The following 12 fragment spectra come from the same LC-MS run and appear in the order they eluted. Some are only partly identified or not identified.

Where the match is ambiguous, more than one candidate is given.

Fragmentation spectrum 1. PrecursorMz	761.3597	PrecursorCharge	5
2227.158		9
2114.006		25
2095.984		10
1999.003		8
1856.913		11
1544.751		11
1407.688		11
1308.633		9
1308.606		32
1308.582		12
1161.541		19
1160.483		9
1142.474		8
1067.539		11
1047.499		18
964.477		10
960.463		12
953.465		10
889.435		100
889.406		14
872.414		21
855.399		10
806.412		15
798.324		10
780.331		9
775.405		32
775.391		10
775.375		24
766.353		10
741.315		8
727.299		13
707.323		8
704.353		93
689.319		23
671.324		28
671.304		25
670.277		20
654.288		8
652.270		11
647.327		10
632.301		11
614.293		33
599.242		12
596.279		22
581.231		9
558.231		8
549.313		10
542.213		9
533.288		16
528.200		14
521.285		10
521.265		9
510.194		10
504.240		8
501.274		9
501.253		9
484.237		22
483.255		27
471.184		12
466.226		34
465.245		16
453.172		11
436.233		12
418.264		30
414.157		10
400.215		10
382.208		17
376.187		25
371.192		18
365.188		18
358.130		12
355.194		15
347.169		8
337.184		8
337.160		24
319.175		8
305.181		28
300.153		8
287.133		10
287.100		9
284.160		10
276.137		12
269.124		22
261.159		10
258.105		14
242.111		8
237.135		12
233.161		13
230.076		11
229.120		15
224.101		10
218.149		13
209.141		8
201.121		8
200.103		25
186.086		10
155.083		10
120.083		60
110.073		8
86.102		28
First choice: QASITMGPSGN[Deamidated]GGAAGAFLDAALAQHVFNSANAGNDLSAK (high, 90%)
Mass error: -10.4 ppm
Residues whose order the peaks leave open: Q1-A2, P8-L19, A24-Q25, A39-K40
Peak assignments: H immonium = 110.073 | F immonium = 120.083 | internal AN = 186.086 | b2 = 200.103 | y2-NH3 = 201.121 | y2 = 218.149 | internal GPS-H2O = 224.101 | internal ND = 230.076 | internal FL-CO = 233.161 | internal HV = 237.135 | internal GPS = 242.111 | internal DAA = 258.105 | internal FL = 261.159 | b3-H2O = 269.124 | b3 = 287.133 | internal LDA = 300.153 | y3 = 305.181 | internal AQH = 337.160 | internal AGAF = 347.169 | internal AGND = 358.130 | internal QHV = 365.188 | internal LDAA = 371.192 | internal FLD = 376.187 | b4-H2O = 382.208 | b4 = 400.215 | internal PSGN[Deamidated]G = 414.157 | y4 = 418.264 | internal PSGN[Deamidated]GG = 471.184 | b5-H2O = 483.255 | b5-NH3 = 484.237 | b5 = 501.274 | y5 = 533.288 | b6-H2O = 614.293 | b6 = 632.301 | y6 = 647.327 | b7-H2O = 671.324 | b7 = 689.319 | y7 = 704.353 | y8 = 775.391 | b9-H2O = 855.399 | y17²⁺ = 872.414 | y9 = 889.435 | y10 = 960.463 | y19²⁺ = 964.477 | y11 = 1047.499 | b13-NH3 = 1142.474 | y12 = 1161.541 | y13 = 1308.606 | y14 = 1407.688 | y15 = 1544.751 | y18 = 1856.913 | y20 = 1999.003 | y21-H2O = 2095.984 | y21 = 2114.006

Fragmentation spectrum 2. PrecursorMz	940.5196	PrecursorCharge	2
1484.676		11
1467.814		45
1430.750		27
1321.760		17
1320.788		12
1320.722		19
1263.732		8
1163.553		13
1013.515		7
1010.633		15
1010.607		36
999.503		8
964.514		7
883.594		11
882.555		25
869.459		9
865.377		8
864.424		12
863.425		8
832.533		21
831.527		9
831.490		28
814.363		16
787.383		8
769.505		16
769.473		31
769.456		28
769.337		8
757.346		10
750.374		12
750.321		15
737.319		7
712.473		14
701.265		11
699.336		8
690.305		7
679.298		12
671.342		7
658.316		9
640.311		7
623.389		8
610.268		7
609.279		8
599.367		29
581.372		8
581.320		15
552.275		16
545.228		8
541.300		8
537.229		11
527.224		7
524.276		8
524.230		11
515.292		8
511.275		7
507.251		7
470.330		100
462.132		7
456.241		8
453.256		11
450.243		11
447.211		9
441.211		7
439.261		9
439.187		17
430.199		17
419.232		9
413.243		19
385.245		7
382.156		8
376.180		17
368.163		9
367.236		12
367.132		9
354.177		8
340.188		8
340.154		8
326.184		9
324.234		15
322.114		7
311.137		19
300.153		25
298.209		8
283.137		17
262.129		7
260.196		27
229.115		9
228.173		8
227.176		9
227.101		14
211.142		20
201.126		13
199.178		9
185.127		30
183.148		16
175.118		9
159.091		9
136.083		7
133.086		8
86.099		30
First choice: IALDFGN[Ammonia-loss]GVGALGLEPILK (moderate, 70%) / other (very low, 30%)
Peak assignments: L/I immonium = 86.099 | b2 = 185.127 | y2 = 260.196 | b3 = 298.209 | internal ALD = 300.153 | a4 = 385.245 | b4 = 413.243 | y4 = 470.330 | y5-H2O = 581.372 | y5 = 599.367 | y6 = 712.473 | y7 = 769.473 | y8 = 882.555 | y10 = 1010.633 | y13 = 1263.732 | y14 = 1320.722 | y15 = 1467.814

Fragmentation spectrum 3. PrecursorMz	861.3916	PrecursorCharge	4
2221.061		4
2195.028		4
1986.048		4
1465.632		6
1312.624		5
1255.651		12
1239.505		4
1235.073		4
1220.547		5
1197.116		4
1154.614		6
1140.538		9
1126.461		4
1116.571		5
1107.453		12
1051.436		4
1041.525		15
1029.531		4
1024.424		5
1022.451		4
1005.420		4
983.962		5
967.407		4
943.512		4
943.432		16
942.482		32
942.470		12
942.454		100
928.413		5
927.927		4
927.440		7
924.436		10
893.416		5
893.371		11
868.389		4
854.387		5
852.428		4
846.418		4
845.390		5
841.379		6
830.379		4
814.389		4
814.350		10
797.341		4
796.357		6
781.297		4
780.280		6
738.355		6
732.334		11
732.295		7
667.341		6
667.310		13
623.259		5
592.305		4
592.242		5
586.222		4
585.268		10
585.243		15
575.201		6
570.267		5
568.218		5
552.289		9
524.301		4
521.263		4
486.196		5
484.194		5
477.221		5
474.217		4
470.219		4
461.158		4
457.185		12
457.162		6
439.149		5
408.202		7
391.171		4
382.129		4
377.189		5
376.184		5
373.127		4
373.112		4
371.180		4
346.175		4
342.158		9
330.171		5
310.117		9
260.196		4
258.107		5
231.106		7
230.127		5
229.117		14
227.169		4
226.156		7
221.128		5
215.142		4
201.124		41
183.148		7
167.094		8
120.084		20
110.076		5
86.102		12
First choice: DIFTNNDC[Carbamidomethyl]AIGNVHPC[Carbamidomethyl]DIMTLVPIFH[Carbamidomethyl]DEK (very low, 25%) / DIFTNNDC[Carbamidomethyl]AIGNVHPC[Carbamidomethyl]DIMTLVPIFHDE[Carbamidomethyl]K (very low, 10%) / DIFTNNDC[Carbamidomethyl]AIGNVHPC[Carbamidomethyl]DIMTLVPIFHD[Carbamidomethyl]EK (very low, 5%) / other (low, 60%)
Peak assignments (first sequence): a2 = 201.124 | b2 = 229.117 | b3 = 376.184 | y8²⁺ = 521.263 | y4 = 585.268 | y5 = 732.334 | y7-H2O = 924.436 | y15-H2O²⁺ = 927.440 | y15-NH3²⁺ = 927.927 | y7 = 942.470 | y8 = 1041.525 | y9 = 1154.614 | y10 = 1255.651

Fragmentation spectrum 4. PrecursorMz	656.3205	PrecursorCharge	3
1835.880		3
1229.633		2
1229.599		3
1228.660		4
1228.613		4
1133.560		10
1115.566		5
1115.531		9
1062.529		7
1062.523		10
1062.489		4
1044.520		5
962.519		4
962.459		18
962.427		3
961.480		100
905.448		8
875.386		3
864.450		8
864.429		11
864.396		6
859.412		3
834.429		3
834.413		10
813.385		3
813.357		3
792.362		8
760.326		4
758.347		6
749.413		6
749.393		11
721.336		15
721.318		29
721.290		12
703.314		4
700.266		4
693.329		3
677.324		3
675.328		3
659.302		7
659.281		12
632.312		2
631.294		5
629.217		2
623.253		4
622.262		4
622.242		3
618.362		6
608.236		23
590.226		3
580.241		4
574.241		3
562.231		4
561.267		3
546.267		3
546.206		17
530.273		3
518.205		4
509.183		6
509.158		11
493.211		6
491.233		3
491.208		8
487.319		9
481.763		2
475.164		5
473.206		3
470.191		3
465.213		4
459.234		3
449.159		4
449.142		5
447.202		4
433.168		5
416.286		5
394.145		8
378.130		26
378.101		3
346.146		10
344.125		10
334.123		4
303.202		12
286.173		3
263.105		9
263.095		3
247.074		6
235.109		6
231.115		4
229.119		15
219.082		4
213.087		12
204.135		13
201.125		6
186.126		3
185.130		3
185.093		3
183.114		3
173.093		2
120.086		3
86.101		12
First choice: not identified

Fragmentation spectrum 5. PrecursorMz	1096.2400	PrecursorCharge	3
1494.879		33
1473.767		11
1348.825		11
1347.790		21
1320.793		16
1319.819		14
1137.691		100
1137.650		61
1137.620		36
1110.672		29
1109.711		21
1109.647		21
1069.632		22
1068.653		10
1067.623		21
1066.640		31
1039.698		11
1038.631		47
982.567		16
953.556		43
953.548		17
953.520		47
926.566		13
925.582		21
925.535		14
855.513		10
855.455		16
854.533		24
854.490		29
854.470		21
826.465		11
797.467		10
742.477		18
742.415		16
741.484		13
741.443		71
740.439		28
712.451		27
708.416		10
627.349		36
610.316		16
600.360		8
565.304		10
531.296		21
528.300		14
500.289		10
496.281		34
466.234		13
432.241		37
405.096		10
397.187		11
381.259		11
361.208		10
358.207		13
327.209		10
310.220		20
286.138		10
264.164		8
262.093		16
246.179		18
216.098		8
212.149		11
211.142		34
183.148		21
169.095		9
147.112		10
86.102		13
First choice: [Carbamidomethyl]-RSGGIVIGGVIAPIFFATC[Carbamidomethyl]EDSGALPIVADVK (low, 40%) / other (low, 60%)
Peak assignments: y1 = 147.112 | internal SGA = 216.098 | y2 = 246.179 | internal VAD = 286.138 | y3 = 361.208 | b4-H2O = 397.187 | y4 = 432.241 | b6 = 627.349 | a7 = 712.451 | b7 = 740.439 | y7 = 741.443 | b8 = 797.467 | b9 = 854.490 | y8 = 854.533 | y9 = 925.582 | b10 = 953.556 | b11 = 1066.640 | y11 = 1069.632 | b12 = 1137.691 | a14 = 1319.819 | b14 = 1347.790 | b15 = 1494.879

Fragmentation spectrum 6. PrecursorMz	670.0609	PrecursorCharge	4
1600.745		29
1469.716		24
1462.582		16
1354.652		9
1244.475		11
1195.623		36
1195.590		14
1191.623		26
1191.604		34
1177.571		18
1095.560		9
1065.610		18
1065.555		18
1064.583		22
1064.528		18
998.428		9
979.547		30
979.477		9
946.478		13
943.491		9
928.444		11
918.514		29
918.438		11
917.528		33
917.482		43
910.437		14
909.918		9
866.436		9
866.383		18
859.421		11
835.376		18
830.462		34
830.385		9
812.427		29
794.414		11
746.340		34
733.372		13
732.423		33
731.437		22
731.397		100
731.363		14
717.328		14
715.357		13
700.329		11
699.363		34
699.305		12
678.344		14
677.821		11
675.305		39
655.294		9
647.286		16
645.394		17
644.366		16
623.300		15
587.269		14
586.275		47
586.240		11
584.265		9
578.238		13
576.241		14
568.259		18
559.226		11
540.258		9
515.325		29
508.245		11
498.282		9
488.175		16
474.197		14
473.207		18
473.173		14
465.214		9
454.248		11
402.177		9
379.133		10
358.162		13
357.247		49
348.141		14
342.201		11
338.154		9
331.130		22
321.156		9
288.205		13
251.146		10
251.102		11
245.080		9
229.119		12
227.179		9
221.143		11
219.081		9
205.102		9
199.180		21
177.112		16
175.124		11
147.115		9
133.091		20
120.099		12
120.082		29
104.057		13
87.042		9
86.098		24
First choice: N[Deamidated]GFGAQVALSMMDYPDFGFRDPLK (moderate, 75%) / other (very low, 25%)
Peak assignments: L/I immonium = 86.098 | F immonium = 120.082 | y1 = 147.115 | y3 = 357.247 | b6 = 576.241 | b7 = 675.305 | b8 = 746.340 | b9 = 859.421 | y14²⁺ = 866.383 | y15²⁺ = 909.918 | b10-H2O = 928.444 | b10 = 946.478 | y8 = 979.547 | y10 = 1191.623 | y12 = 1469.716 | y13 = 1600.745

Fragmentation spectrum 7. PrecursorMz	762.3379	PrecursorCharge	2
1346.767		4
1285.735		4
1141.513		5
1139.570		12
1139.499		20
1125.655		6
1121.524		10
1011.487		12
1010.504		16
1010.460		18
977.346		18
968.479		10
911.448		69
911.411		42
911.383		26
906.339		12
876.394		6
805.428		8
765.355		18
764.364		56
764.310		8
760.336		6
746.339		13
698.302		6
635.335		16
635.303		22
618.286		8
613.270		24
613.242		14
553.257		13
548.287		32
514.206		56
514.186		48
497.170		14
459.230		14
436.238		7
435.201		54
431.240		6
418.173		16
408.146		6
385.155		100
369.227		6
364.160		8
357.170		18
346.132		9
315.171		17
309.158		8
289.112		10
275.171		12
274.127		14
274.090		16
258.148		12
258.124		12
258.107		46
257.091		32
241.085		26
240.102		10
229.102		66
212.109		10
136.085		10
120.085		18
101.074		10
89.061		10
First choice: C[Pyro-carbamidomethyl]IQEVFESLC[Carbamidomethyl]QK (moderate, 75%) / other (very low, 25%)
Peak assignments: a2 = 229.102 | b2 = 257.091 | internal QE = 258.107 | y2-NH3 = 258.148 | y2 = 275.171 | b3 = 385.155 | y3-NH3 = 418.173 | y3 = 435.201 | b4-NH3 = 497.170 | b4 = 514.206 | y4 = 548.287 | b5 = 613.270 | y5-NH3 = 618.286 | y6-H2O = 746.339 | b6 = 760.336 | y6 = 764.364 | y7 = 911.411 | y8 = 1010.504 | y9-H2O = 1121.524

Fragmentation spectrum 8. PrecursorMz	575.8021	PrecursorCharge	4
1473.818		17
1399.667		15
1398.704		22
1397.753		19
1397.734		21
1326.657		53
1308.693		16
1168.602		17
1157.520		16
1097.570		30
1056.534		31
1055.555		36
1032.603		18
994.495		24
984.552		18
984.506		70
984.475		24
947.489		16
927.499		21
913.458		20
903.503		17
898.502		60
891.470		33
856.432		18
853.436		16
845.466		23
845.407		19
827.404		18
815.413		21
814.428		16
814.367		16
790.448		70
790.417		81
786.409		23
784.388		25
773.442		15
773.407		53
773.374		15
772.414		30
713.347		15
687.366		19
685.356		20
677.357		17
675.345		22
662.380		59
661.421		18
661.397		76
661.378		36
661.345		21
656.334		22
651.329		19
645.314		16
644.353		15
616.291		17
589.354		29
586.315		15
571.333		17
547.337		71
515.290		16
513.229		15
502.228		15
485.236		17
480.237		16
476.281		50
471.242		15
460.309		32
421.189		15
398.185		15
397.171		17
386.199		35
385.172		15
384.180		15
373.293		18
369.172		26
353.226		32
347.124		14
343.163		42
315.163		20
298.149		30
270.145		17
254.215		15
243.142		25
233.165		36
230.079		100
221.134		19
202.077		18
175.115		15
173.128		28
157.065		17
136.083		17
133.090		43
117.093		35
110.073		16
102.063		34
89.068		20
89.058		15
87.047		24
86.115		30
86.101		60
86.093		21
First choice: NN[Deamidated]IASLELHYLGAIENSSLLK (low, 50%) / N[Deamidated]NIASLELHYLGAIENSSLLK (low, 40%)
From protein: Flagellum site-determining protein YlxH (ylxH, O25678)
Position in protein: 217-237
Peak assignments (first sequence): L/I immonium = 86.093 | H immonium = 110.073 | a2 = 202.077 | b2 = 230.079 | a3 = 315.163 | b3 = 343.163 | b4-NH3 = 397.171 | y4 = 460.309 | y5 = 547.337 | y6-NH3 = 644.353 | y6 = 661.397 | y7-H2O = 772.414 | y7-NH3 = 773.407 | y7 = 790.417 | b8 = 856.432 | y16-H2O²⁺ = 891.470 | y8 = 903.503 | b12 = 1326.657 | b13 = 1397.734

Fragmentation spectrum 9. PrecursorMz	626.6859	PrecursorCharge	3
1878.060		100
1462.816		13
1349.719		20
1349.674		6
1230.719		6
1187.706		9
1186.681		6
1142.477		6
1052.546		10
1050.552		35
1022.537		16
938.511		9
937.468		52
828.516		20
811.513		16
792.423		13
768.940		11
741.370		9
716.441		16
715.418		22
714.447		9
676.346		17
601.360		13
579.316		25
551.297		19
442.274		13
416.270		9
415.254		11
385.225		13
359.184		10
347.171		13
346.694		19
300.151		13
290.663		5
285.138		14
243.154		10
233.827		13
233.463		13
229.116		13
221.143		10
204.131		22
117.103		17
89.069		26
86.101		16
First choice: RLDH[Carbamidomethyl]LMNLIGELVLGK (very low, 25%) / [Carbamidomethyl]-RLDHLMNLIGELVLGK (very low, 10%) / other (moderate, 65%)
Peak assignments (first sequence): y2 = 204.131 | b5²⁺ = 346.694 | b3 = 385.225 | y8 = 828.516 | b7 = 937.468 | b8 = 1050.552 | y11 = 1186.681 | b11 = 1349.719 | parent = 1878.060

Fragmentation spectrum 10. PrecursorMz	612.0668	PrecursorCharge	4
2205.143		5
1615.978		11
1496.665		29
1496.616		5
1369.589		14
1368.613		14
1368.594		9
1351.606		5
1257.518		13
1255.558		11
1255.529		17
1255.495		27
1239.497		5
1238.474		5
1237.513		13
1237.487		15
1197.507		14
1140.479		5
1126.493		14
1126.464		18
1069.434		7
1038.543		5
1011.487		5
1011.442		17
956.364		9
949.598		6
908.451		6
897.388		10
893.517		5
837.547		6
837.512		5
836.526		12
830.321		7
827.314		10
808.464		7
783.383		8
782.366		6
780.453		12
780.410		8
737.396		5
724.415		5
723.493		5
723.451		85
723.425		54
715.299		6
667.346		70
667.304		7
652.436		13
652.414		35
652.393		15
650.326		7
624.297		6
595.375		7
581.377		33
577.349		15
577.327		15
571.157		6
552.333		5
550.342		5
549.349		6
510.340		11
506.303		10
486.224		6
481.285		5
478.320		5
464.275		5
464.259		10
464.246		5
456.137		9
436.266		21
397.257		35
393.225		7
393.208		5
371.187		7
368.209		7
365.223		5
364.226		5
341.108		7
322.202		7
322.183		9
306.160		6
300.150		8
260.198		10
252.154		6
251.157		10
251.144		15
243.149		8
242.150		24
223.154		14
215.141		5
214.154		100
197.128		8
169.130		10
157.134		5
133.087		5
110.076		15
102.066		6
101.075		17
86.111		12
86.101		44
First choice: [Carbamidomethyl]-ALEDNDDPNRIADLIAAALHLK (moderate, 75%) / other (very low, 25%)
Peak assignments: a2 = 214.154 | b2 = 242.150 | y2 = 260.198 | b3 = 371.187 | internal AALH = 393.225 | y3 = 397.257 | b4 = 486.224 | y4 = 510.340 | y5 = 581.377 | y6 = 652.414 | b6 = 715.299 | y7 = 723.451 | b7 = 830.321 | y8 = 836.526 | b10 = 1197.507 | b13 = 1496.665 | y15 = 1615.978

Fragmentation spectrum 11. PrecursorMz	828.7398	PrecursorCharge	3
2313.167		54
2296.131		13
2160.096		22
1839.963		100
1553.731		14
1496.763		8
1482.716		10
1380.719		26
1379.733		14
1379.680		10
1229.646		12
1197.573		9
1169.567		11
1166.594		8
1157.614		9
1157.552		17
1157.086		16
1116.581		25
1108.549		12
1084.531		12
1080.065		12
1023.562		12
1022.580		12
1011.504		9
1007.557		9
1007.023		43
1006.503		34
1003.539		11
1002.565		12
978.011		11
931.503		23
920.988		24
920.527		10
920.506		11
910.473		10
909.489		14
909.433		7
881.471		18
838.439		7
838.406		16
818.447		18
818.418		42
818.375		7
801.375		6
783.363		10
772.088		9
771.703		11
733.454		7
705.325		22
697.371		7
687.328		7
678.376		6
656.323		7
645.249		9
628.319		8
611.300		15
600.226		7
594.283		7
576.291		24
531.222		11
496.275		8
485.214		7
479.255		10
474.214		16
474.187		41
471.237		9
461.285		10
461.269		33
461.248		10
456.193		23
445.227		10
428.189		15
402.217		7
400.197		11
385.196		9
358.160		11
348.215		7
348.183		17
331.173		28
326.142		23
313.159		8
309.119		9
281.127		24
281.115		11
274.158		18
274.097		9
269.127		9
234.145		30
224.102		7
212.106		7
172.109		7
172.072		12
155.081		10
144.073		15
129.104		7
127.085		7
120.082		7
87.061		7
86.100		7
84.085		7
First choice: [Carbamidomethyl]-GGPGFGDPIERDLNAILEDLNSK (moderate, 65%) / other (very low, 35%)
Peak assignments: F immonium = 120.082 | b2 = 172.072 | y2 = 234.145 | b3 = 269.127 | b4 = 326.142 | y3 = 348.183 | internal LED = 358.160 | y4 = 461.269 | y5 = 576.291 | y6-H2O = 687.328 | y7 = 818.418 | y16²⁺ = 920.506 | y8 = 931.503 | y17²⁺ = 978.011 | y9 = 1002.565 | y18²⁺ = 1006.503 | y19²⁺ = 1080.065 | y20²⁺ = 1108.549 | y10 = 1116.581 | y21²⁺ = 1157.086 | b22²⁺ = 1169.567 | b14 = 1482.716 | b15 = 1553.731 | y16 = 1839.963 | y21-NH3 = 2296.131 | y21 = 2313.167

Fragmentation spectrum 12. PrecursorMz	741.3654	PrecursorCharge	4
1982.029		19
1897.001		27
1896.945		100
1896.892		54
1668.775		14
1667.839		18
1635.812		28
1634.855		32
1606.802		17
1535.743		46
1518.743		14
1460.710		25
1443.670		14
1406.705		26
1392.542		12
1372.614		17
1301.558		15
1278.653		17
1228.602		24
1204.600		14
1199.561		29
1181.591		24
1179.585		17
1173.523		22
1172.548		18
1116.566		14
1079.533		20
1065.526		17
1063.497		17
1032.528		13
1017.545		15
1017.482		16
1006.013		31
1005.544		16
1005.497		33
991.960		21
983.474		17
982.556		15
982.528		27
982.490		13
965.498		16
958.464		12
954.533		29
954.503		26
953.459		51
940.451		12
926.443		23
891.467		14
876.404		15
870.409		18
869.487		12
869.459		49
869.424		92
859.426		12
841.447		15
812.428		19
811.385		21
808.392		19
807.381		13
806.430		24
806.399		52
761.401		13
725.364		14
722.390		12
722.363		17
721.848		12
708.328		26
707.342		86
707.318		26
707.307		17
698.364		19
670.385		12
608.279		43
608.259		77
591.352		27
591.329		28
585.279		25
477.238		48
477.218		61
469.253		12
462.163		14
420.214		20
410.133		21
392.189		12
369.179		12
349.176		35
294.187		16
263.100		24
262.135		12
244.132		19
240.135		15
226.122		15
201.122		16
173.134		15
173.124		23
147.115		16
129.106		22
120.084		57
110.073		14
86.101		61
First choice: no peptide assigned

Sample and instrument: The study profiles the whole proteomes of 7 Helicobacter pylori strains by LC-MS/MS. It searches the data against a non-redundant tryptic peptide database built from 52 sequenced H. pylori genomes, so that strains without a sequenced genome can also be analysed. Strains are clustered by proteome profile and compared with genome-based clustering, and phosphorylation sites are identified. Conditions of this sample: organism: Helicobacter pylori. Proteolysis: trypsin.